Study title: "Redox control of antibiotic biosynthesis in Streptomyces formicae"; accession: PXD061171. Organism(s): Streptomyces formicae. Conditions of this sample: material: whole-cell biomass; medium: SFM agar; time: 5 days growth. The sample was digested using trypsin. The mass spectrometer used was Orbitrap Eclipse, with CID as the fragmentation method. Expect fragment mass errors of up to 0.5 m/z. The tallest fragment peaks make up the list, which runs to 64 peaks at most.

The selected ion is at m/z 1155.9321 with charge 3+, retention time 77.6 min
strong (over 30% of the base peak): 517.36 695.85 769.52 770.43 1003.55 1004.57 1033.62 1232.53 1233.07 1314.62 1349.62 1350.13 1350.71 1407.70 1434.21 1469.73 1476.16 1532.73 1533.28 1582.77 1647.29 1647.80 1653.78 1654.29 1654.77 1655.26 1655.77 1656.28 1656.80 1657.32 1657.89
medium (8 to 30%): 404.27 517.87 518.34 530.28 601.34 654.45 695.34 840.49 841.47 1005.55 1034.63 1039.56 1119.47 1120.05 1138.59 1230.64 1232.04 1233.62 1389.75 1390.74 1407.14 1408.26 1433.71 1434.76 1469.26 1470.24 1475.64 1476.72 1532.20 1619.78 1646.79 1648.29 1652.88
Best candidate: [+304.2071]-VLHDAYPELNEASAFDQIDK[+304.2071]APEER
Assignment confidence: 99%
Modifications: a TMTpro tag on the N-terminus and a TMTpro tag on K20
Formula: C141[13C]14H239N35[15N]4O50
Theoretical neutral mass: 3464.7709 Da
Matched intensity: 33%
Backbone bonds with an ion: 12 of 24
Organism: Streptomyces formicae
Order taken from the database: P7-E8, L9-D16, Q17-D19, P22-E24
Assignments: 1003.55 b6 | 1232.53 y19++ | 517.36 b2 | 769.52 b4 | 1004.57 b6 isotope | 1349.62 y21++ | 1033.62 y6 | 770.43 b4 isotope | 1469.26 b21++ | 1034.63 y6 isotope | 1475.64 y23++ | 404.27 b1 | 530.28 y4 | 1646.79 b24++ | 1532.20 y24++ | 840.49 b5 | 601.34 y5 | 1407.14 y22++ | 1389.75 y9 | 1390.74 y9 isotope | 654.45 b3 | 695.34 y9++ | 1433.71 b20++ | 1119.47 y17++ | 841.47 b5 isotope